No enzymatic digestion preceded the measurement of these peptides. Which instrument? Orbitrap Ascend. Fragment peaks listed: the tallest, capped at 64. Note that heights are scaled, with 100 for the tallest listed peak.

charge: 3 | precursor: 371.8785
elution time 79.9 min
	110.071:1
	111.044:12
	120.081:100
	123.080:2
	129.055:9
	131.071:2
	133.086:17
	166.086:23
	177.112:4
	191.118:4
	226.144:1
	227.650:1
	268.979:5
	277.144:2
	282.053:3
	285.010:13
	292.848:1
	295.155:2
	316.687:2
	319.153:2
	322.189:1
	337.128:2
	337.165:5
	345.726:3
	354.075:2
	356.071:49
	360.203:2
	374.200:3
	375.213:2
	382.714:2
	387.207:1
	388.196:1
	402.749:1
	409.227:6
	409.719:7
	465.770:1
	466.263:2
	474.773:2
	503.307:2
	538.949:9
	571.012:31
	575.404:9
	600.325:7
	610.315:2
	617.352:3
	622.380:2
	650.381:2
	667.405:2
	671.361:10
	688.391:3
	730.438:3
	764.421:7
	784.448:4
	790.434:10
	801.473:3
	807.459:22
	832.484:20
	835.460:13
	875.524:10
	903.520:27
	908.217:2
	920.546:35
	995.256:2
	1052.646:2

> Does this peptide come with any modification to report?
Nope.

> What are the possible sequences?
FARKFNALF [almost certain]

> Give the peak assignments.
120.081 is immonium F; 166.086 is y1; 807.459 is a7; 835.460 is b7; 409.719 is b7-NH3++; 764.421 is b6; 409.227 is b7-H2O++; 191.118 is a2; 374.200 is b6-NH3++; 382.714 is b6++; 316.687 is b5-H2O++; 650.381 is b5; 375.213 is b3; 466.263 is b8-NH3++; 622.380 is a5; 503.307 is b4; 474.773 is b8++; 465.770 is b8-H2O++

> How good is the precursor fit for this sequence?
The error is +0.5 ppm, given a calculated m/z of 371.8783.